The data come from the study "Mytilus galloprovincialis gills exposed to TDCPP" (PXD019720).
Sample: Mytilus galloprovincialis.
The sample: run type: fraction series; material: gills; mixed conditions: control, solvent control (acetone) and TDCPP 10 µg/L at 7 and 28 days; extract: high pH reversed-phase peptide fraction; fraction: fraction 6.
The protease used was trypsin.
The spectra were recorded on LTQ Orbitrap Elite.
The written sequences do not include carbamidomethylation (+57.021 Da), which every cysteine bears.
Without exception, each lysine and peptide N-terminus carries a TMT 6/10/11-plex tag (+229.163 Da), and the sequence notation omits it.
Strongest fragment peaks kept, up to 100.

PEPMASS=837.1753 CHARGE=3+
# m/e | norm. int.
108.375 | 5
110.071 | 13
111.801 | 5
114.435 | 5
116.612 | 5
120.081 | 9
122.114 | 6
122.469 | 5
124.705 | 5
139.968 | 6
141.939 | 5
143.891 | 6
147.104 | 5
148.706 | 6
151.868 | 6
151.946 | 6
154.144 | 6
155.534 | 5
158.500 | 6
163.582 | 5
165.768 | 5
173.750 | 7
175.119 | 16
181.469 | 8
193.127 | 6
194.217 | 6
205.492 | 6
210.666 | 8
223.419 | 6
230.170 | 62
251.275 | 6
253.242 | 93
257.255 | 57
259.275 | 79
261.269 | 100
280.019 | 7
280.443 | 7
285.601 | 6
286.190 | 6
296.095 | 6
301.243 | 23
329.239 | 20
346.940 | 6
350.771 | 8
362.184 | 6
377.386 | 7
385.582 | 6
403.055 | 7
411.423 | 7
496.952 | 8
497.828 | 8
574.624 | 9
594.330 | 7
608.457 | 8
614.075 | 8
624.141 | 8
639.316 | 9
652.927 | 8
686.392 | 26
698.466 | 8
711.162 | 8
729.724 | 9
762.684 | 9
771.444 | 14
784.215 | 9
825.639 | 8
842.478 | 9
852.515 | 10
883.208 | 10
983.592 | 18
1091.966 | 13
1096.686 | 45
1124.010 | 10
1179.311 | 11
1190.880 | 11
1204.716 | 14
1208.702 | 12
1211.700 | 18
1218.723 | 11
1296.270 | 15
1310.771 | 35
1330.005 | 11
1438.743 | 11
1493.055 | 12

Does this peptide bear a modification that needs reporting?
No, none.

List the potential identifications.
VIEDVGKVDLLVNNAAIIR
How sure: confident, 99%
Alternative assignments: nothing close

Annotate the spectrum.
| m/z | ion |
|---|---|
| 175.119 | y1 |
| 771.444 | y7 |
| 983.592 | y9 |
| 1096.686 | y10 |
| 1211.700 | y11 |
| 1310.771 | y12 |
| 329.239 | b1 |
| 686.392 | b4 |
| 842.478 | b6 |
| 301.243 | a1 |
| 230.170 | intact tag |

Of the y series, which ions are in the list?
y1, y7, y9, y10, y11 and y12.

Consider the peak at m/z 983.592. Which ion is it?
Ion: y9. m/z: 983.592. Corresponds to the last 9 residues (LVNNAAIIR), charge 1+.

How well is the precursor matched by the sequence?
The theoretical m/z is 837.1754, which gives an error of -0.2 ppm.

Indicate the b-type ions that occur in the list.
b1, b4 and b6.